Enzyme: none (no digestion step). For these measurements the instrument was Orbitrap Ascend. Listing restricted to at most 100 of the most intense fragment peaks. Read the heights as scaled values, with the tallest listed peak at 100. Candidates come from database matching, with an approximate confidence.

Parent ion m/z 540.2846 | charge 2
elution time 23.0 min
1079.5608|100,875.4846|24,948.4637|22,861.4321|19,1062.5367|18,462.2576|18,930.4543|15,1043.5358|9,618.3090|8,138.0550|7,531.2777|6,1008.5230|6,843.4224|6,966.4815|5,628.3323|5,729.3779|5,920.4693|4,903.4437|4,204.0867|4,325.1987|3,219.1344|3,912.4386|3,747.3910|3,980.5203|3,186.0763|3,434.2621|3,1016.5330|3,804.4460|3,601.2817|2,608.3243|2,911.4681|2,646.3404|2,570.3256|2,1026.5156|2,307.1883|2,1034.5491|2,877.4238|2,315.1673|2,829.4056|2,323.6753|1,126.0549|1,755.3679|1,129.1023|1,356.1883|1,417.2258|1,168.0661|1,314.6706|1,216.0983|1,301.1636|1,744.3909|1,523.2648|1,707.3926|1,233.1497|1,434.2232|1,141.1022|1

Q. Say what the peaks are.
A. 219.1344 (y2), 434.2232 (y4), 618.3090 (y6), 755.3679 (y7), 911.4681 (y8), 1008.5230 (y9), 325.1987 (b3), 462.2576 (b4), 646.3404 (b6), 323.6753 (b6^2), 747.3910 (b7), 861.4321 (b8), 948.4637 (b9), 315.1673 (y3-H2O), 601.2817 (y6-NH3), 307.1883 (b3-H2O), 628.3323 (b6-H2O), 314.6706 (b6-H2O^2), 729.3779 (b7-H2O), 843.4224 (b8-H2O), 930.4543 (b9-H2O), 141.1022 (a2), 434.2621 (a4), 920.4693 (a9), 531.2777 (p-H2O^2), 1079.5608 (p)

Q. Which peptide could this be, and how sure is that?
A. APRHPSTNSL
Certainty: 99%
Next best: none close

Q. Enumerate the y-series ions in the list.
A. y2, y4, y6, y7, y8 and y9.

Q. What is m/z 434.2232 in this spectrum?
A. m/z 434.2232 is due to y4, that is, the last 4 residues (TNSL), charge 1+.

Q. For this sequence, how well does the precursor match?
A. The calculated m/z comes out at 540.2833, for an error of +2.5 ppm.

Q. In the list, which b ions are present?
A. b3, b4, b6, b7, b8 and b9.